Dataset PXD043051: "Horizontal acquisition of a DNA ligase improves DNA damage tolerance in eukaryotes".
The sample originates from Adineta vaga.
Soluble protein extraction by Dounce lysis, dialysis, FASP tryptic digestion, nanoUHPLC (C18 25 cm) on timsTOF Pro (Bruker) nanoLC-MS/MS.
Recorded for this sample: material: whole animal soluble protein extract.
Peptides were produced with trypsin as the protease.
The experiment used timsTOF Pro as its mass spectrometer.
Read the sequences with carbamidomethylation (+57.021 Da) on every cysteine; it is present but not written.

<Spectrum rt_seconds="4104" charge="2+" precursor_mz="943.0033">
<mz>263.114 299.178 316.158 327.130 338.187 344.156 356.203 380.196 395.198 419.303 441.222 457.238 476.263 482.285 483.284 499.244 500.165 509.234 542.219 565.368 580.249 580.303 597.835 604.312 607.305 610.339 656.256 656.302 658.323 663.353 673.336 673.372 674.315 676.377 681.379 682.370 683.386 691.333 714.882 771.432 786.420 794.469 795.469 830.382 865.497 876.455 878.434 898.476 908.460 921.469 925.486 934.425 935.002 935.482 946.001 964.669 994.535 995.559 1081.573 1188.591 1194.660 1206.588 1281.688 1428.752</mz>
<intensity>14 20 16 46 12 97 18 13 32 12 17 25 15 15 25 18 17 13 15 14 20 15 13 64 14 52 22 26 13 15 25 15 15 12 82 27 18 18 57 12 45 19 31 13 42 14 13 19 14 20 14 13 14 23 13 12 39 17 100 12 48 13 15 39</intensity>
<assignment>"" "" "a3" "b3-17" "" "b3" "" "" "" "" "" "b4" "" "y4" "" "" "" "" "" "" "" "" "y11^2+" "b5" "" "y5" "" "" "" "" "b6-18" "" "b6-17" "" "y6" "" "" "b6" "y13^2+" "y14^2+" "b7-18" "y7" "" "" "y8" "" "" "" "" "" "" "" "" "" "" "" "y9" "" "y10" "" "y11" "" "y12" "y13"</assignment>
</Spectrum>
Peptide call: TNQIFSISEAIAQGHIR (99%)
Modifications: none
Precursor mass error: +3.5 ppm
Intensity explained: 56%
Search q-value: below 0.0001
Neutral mass: 1883.992 Da
Order not fixed by the main ion series: T1-Q3, G14-R17